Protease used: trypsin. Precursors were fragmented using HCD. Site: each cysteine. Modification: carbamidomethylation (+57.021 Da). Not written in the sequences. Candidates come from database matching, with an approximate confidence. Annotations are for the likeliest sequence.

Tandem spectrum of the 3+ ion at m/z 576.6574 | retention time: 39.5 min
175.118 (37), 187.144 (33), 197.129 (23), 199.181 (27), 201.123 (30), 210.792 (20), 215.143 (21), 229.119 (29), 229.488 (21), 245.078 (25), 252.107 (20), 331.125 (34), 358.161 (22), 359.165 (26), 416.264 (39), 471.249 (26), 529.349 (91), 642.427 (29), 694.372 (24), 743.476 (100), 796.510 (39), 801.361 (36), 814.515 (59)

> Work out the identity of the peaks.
[(175.118, "y1 +R"), (416.264, "y3 +IQ"), (529.349, "y4 +I"), (642.427, "y5 +I"), (743.476, "y6 +T"), (814.515, "y7 +A"), (229.119, "b2 +LD"), (358.161, "b3 +E"), (471.249, "b4 +I"), (801.361, "b7 +SEN"), (796.510, "y7-H2O"), (201.123, "a2"), (245.078, "int DE"), (331.125, "int SEN")]

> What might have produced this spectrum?
LDEISENLATIIIQR - 99%

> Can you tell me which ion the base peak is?
The signal at m/z 743.476 corresponds to y6, namely the last 6 residues (TIIIQR), charge 1+.

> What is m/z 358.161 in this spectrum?
Assignment for m/z 358.161: b3, i.e. the first 3 residues (LDE), charge 1+.

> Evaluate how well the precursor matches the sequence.
theoretical_mz=576.6561; error=+2.2 ppm.